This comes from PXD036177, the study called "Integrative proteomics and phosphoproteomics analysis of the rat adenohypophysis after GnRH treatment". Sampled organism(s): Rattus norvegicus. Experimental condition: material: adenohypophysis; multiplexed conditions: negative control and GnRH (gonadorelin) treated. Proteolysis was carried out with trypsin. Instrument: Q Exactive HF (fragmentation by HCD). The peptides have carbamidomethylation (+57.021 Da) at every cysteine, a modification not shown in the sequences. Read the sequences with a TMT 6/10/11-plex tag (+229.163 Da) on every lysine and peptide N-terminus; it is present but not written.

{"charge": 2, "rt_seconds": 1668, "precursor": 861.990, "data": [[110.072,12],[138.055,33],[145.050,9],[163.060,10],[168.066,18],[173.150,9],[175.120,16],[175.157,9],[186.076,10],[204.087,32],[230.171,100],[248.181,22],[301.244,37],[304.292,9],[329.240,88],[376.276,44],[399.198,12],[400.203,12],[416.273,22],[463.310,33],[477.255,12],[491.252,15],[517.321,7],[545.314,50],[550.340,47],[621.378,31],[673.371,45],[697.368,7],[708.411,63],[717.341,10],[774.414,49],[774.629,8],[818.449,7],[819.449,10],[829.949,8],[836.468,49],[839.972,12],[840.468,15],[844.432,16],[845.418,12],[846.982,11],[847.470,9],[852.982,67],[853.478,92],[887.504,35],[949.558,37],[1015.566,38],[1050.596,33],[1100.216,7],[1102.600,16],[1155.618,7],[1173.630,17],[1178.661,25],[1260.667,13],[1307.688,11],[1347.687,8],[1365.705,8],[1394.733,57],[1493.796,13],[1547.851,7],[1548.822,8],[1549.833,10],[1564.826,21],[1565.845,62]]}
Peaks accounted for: 230.171 is whole tag; 301.244 is a1+; 329.240 is b1+; 376.276 is y1+; 416.273 is b2+; 463.310 is y2+; 517.321 is a3+; 545.314 is b3+; 550.340 is y3+; 621.378 is y4+; 673.371 is b4+; 708.411 is y5+; 774.414 is b5+; 818.449 is y6-H2O+; 819.449 is y6-NH3+; 836.468 is y6+; 852.982 is prec-H2O++; 853.478 is prec-NH3++; 887.504 is b6+; 949.558 is y7+; 1015.566 is b7+; 1050.596 is y8+; 1102.600 is b8+; 1155.618 is b9-H2O+; 1173.630 is b9+; 1178.661 is y9+; 1260.667 is b10+; 1307.688 is y10+; 1347.687 is b11+; 1394.733 is y11+
Ranking:
- VSEQTLQSASSK (secure, 99%)
Molecular formula: C67[13C]8H129N17[15N]2O26
Monoisotopic mass: 1721.9565 Da
Cleavages seen: 11 of 11
Protein match: Synaptojanin-1 (Synj1, Q62910)
Position in protein: 504-515
Species: Rattus norvegicus